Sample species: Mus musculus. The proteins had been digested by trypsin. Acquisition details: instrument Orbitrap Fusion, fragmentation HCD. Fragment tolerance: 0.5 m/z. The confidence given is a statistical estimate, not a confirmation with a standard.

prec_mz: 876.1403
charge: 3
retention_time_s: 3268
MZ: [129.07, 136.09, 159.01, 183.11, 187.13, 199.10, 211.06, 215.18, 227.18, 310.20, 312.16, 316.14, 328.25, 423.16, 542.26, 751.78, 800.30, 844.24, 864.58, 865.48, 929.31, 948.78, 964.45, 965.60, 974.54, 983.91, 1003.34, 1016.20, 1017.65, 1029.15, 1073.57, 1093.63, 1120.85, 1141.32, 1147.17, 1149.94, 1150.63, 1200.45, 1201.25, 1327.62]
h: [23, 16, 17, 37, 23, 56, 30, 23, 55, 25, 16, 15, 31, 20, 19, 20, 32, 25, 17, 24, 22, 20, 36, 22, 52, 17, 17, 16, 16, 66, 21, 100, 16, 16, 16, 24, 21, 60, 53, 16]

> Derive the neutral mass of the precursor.
Subtract 1.00728 from the m/z and multiply the result by 3: 2625.399 Da.

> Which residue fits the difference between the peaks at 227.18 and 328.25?
The interval measures 101.07 and matches threonine (T), residue mass 101.05.

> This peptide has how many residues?
24 residues in total.

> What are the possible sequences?
LLTLEEAQARTQAQVSSPIVTENK
How sure: 99%
Other candidates: none

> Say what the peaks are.
800.30 = y7+ | 974.54 = y9+ | 1073.57 = y10+ | 751.78 = y14++ | 929.31 = y17++ | 964.45 = y18++ | 1029.15 = y19++ | 1093.63 = y20++ | 1149.94 = y21++ | 1200.45 = y22++ | 227.18 = b2+ | 328.25 = b3+ | 129.07 = y1-H2O+ | 1141.32 = y21-H2O++ | 310.20 = b3-H2O+ | 199.10 = a2+ | 542.26 = a5+

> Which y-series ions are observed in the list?
y7, y9, y10, y14, y17, y18, y19, y20, y21 and y22.